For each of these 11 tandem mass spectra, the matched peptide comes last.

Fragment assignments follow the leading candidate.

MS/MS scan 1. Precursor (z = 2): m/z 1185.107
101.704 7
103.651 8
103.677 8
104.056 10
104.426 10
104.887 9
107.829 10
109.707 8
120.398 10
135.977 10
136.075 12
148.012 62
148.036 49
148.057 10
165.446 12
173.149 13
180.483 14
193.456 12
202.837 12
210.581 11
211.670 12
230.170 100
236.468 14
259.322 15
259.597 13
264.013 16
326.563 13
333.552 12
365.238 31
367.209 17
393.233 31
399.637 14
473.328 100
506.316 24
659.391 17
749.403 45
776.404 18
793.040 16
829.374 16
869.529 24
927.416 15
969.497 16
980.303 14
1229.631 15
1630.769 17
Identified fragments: 473.328 = y2, 659.391 = y4, 869.529 = y6, 393.233 = b1, 506.316 = b2, 749.403 = b4, 365.238 = a1, 136.075 = Imm-Y, 230.170 = whole tag
First choice: [TMT6plex]-YLQDYGM[Oxidation]GPETPLGEPK[TMT6plex]
Est. probability: 90%

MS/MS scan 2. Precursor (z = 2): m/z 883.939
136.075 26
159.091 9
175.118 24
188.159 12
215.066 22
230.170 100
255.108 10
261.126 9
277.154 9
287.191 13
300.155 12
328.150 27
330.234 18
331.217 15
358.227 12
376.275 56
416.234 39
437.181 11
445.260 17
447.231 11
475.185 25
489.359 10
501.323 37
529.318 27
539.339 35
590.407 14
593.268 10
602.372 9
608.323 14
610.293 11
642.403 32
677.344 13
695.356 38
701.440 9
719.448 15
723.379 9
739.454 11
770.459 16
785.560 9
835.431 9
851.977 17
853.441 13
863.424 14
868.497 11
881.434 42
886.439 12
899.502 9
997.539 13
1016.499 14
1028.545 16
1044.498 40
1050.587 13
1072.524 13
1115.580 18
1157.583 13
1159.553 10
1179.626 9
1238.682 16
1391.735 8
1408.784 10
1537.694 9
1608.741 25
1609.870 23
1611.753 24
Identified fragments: 175.118 = y1, 447.231 = y4, 610.293 = y5, 723.379 = y6, 886.439 = y7, 1072.524 = y8, 1159.553 = y9, 287.191 = b1, 358.227 = b2, 445.260 = b3, 608.323 = b4, 695.356 = b5, 881.434 = b6, 1044.498 = b7, 1157.583 = b8, 593.268 = y5-NH3, 677.344 = b5-H2O, 863.424 = b6-H2O, 330.234 = a2, 853.441 = a6, 1016.499 = a7, 437.181 = YSW internal, 136.075 = Imm-Y, 159.091 = Imm-W, 230.170 = whole tag
First choice: [TMT6plex]-GASYSWYLYSANR
Est. probability: 99%

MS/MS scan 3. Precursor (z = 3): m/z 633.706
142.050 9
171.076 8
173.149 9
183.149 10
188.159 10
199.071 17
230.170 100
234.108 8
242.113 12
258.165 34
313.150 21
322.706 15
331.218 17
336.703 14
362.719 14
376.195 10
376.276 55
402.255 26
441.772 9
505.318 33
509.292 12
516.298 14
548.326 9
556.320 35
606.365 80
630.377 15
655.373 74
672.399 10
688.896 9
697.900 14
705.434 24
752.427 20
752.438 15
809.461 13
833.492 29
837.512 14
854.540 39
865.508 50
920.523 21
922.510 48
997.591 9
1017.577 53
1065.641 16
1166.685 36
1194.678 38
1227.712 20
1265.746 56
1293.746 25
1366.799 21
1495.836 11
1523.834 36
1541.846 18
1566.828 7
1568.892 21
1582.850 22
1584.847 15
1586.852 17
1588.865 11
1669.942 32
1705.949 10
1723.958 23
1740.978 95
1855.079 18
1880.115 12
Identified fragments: 376.276 = y1, 505.318 = y2, 606.365 = y3, 705.434 = y4, 833.492 = y6, 920.523 = y7, 1017.577 = y8, 509.292 = y8 2+, 1227.712 = y10, 1568.892 = y13, 331.218 = b1, 402.255 = b2, 516.298 = b3, 672.399 = b4, 336.703 = b4 2+, 441.772 = b6 2+, 1194.678 = b10, 1293.746 = b11, 697.900 = b12 2+, 1523.834 = b13, 1366.799 = y11-NH3, 655.373 = b4-NH3, 752.427 = b5-NH3, 865.508 = b6-NH3, 688.896 = b12-H2O 2+, 1166.685 = a10, 1265.746 = a11, 1495.836 = a13, 242.113 = PSG internal, 313.150 = PSGA internal, 230.170 = whole tag
First choice: [TMT6plex]-TANRPLPSGAVTEK[TMT6plex]
Est. probability: 99%

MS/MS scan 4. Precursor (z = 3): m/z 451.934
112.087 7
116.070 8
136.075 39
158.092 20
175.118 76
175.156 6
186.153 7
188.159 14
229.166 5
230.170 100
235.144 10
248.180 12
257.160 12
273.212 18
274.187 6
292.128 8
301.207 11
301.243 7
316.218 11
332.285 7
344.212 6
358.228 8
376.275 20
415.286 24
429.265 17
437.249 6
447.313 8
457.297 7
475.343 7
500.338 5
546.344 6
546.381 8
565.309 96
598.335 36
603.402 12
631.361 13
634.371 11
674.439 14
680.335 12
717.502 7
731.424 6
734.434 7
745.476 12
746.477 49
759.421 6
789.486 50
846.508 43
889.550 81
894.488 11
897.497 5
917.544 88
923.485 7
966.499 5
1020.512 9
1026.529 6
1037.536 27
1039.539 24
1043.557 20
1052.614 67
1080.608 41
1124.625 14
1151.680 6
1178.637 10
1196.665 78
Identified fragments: 175.118 = y1, 274.187 = y2, 437.249 = y3, 565.309 = y5, 680.335 = y6, 789.486 = b3, 846.508 = b4, 917.544 = b5, 1080.608 = b6, 158.092 = y1-NH3, 257.160 = y2-NH3, 889.550 = a5, 1052.614 = a6, 292.128 = GAY internal, 112.087 = Imm-R-NH3, 136.075 = Imm-Y, 230.170 = whole tag
First choice: [TMT6plex]-SK[TMT6plex]DGAYVR
Est. probability: 99%

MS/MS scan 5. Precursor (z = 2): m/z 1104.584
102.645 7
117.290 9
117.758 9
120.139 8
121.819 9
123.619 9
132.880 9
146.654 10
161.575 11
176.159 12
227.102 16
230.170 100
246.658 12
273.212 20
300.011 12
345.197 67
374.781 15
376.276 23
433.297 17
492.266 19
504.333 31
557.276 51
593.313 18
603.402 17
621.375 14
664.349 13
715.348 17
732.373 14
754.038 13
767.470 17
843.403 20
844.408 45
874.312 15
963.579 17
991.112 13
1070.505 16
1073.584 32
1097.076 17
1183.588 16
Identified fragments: 376.276 = y1, 433.297 = y2, 504.333 = y3, 603.402 = y4, 345.197 = b1, 557.276 = b3, 715.348 = b5, 843.403 = b6, 230.170 = whole tag
First choice: [TMT6plex]-DPDASQPEIM[Oxidation]LYVAGK[TMT6plex]
Est. probability: 99%

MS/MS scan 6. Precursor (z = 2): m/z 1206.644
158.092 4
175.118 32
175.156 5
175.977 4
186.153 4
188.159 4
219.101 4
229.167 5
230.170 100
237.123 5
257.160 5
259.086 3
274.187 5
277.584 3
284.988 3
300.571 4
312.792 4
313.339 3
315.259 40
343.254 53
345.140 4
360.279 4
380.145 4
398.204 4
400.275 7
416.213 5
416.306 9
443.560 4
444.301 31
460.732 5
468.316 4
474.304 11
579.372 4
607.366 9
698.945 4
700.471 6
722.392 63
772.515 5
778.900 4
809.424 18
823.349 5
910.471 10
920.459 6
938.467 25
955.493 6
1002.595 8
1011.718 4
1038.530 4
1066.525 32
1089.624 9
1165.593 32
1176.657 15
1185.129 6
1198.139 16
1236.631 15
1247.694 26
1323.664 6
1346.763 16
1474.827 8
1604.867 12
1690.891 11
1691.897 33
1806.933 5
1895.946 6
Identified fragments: 175.118 = y1, 274.187 = y2, 474.304 = y4, 700.471 = y6, 1002.595 = y10, 1089.624 = y11, 1176.657 = y12, 1247.694 = y13, 1346.763 = y14, 1474.827 = y15, 1690.891 = y17, 343.254 = b1, 444.301 = b2, 607.366 = b3, 722.392 = b4, 809.424 = b5, 938.467 = b6, 1066.525 = b7, 1165.593 = b8, 1236.631 = b9, 1323.664 = b10, 158.092 = y1-NH3, 257.160 = y2-NH3, 920.459 = b6-H2O, 315.259 = a1, 416.306 = a2, 579.372 = a3, 910.471 = a6, 1038.530 = a7, 1198.139 = prec-NH3 2+, 345.140 = SEQ internal, 380.145 = TYD internal, 230.170 = whole tag
First choice: [TMT6plex]-ITYDSEQVASSSSGALITVVR
Est. probability: 99%

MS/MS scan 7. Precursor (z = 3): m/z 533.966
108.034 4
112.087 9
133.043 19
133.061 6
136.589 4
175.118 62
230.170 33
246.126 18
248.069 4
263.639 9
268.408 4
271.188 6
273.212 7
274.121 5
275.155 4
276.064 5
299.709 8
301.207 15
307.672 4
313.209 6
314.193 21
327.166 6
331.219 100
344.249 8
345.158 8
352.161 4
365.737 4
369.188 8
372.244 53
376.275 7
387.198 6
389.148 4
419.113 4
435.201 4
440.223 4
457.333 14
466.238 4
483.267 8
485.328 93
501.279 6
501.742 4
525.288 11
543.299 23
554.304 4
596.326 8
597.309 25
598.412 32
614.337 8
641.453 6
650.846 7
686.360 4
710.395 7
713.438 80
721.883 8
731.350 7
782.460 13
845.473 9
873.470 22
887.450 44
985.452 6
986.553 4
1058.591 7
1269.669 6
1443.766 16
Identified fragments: 175.118 = y1, 331.219 = y2, 543.299 = y4, 614.337 = y5, 307.672 = y5 2+, 887.450 = y7, 501.742 = y8 2+, 301.207 = b1, 372.244 = b2, 485.328 = b3, 598.412 = b4, 713.438 = b5, 873.470 = b6, 986.553 = b7, 1269.669 = b10, 313.209 = y2-H2O, 314.193 = y2-NH3, 525.288 = y4-H2O, 263.639 = y4-NH3 2+, 596.326 = y5-H2O, 597.309 = y5-NH3, 710.395 = y6-NH3, 985.452 = y8-NH3, 273.212 = a1, 344.249 = a2, 457.333 = a3, 845.473 = a6, 246.126 = C[Carbamidomethyl]L-CO internal, 248.069 = DC[Carbamidomethyl]-CO internal, 274.121 = C[Carbamidomethyl]L internal, 276.064 = DC[Carbamidomethyl] internal, 345.158 = C[Carbamidomethyl]LA internal, 369.188 = PDR internal, 389.148 = IDC[Carbamidomethyl] internal, 440.223 = APDR internal, 112.087 = Imm-R-NH3, 133.043 = Imm-C(cam), 230.170 = whole tag
First choice: [TMT6plex]-AALIDC[Carbamidomethyl]LAPDRR
Est. probability: 99%

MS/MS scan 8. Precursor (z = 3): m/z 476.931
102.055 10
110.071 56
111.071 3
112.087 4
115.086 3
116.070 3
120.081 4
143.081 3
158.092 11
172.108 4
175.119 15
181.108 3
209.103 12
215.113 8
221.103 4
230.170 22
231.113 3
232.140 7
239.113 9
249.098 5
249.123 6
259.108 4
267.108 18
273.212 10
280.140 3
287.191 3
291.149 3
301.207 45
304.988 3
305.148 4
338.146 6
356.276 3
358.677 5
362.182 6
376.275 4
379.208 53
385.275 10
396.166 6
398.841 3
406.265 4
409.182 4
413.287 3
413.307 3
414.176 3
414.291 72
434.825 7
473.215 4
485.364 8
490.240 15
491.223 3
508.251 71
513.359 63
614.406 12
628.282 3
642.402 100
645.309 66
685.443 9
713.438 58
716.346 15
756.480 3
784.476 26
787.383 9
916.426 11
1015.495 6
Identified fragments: 175.119 = y1, 232.140 = y2, 379.208 = y3, 508.251 = y4, 645.309 = y5, 716.346 = y6, 358.677 = y6 2+, 787.383 = y7, 916.426 = y8, 1015.495 = y9, 301.207 = b1, 414.291 = b2, 513.359 = b3, 642.402 = b4, 713.438 = b5, 784.476 = b6, 158.092 = y1-NH3, 215.113 = y2-NH3, 362.182 = y3-NH3, 490.240 = y4-H2O, 491.223 = y4-NH3, 628.282 = y5-NH3, 273.212 = a1, 485.364 = a3, 614.406 = a4, 685.443 = a5, 756.480 = a6, 115.086 = AA-CO internal, 143.081 = AA internal, 181.108 = AH-CO internal, 209.103 = AH internal, 239.113 = HE-CO internal, 249.098 = HE-H2O internal, 267.108 = HE internal, 280.140 = AAH internal, 338.146 = AHE internal, 396.166 = HEF-H2O internal, 409.182 = EAAH internal, 414.176 = HEF internal, 102.055 = Imm-E, 110.071 = Imm-H, 112.087 = Imm-R-NH3, 120.081 = Imm-F, 230.170 = whole tag
First choice: [TMT6plex]-AIVEAAHEFGR
Est. probability: 99%

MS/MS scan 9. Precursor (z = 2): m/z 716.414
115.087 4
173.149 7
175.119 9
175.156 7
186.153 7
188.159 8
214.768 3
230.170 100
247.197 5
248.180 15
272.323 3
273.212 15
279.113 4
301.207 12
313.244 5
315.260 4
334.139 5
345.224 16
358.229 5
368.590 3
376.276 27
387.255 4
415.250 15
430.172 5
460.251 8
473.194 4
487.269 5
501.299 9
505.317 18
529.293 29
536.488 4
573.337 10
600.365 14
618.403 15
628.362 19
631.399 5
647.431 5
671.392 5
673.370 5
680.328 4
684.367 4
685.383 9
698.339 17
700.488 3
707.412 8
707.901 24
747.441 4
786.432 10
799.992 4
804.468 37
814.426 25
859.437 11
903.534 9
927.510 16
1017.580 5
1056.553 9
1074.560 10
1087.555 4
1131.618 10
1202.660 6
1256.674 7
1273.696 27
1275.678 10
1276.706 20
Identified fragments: 376.276 = y1, 505.317 = y2, 618.403 = y3, 747.441 = y4, 804.468 = y5, 903.534 = y6, 1017.580 = y7, 1131.618 = y8, 301.207 = b1, 415.250 = b2, 529.293 = b3, 628.362 = b4, 685.383 = b5, 814.426 = b6, 927.510 = b7, 1056.553 = b8, 273.212 = a1, 387.255 = a2, 501.299 = a3, 600.365 = a4, 786.432 = a6, 707.412 = prec-H2O 2+, 707.901 = prec-NH3 2+, 230.170 = whole tag
First choice: [TMT6plex]-ANNVGELEK[TMT6plex]
Est. probability: 99%

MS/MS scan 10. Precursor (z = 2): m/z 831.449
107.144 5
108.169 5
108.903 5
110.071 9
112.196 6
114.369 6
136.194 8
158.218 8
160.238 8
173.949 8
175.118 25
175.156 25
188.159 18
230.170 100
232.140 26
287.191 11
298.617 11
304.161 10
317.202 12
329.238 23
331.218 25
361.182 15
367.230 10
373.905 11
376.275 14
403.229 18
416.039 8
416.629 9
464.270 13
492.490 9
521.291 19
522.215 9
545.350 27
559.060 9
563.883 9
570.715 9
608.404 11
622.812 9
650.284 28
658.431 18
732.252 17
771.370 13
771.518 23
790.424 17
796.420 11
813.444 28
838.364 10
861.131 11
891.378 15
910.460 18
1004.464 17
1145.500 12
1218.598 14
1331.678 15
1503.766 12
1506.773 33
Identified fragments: 175.118 = y1, 232.140 = y2, 361.182 = y3, 891.378 = y8, 1004.464 = y9, 1218.598 = y11, 1331.678 = y12, 331.218 = b1, 545.350 = b3, 658.431 = b4, 771.518 = b5, 230.170 = whole tag
First choice: [TMT6plex]-TLTLLGENTEEGR
Est. probability: 99%

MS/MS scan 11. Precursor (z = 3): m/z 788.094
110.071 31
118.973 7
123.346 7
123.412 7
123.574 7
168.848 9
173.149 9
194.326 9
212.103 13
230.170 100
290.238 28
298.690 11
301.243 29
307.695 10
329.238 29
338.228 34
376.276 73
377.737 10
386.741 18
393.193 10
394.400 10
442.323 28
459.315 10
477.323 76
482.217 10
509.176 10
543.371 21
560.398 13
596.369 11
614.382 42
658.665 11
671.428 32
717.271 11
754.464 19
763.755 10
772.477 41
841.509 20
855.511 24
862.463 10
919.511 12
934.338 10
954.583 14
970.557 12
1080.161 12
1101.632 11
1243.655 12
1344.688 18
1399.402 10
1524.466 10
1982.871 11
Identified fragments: 376.276 = y1, 477.323 = y2, 614.382 = y3, 307.695 = y3 2+, 841.509 = y6, 970.557 = y7, 1243.655 = y10, 1344.688 = y11, 329.238 = b1, 442.323 = b2, 543.371 = b3, 671.428 = b4, 772.477 = b5, 919.511 = b6, 459.315 = y2-H2O, 596.369 = y3-H2O, 298.690 = y3-H2O 2+, 754.464 = b5-H2O, 855.511 = b6-CH4SO, 954.583 = b7-CH4SO, 301.243 = a1, 110.071 = Imm-H, 230.170 = whole tag
First choice: [TMT6plex]-VLTQTM[Oxidation]VTSADEGGLHTK[TMT6plex]
Est. probability: 99%

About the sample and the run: The protease used was trypsin. Spectra were acquired on Orbitrap Fusion Lumos.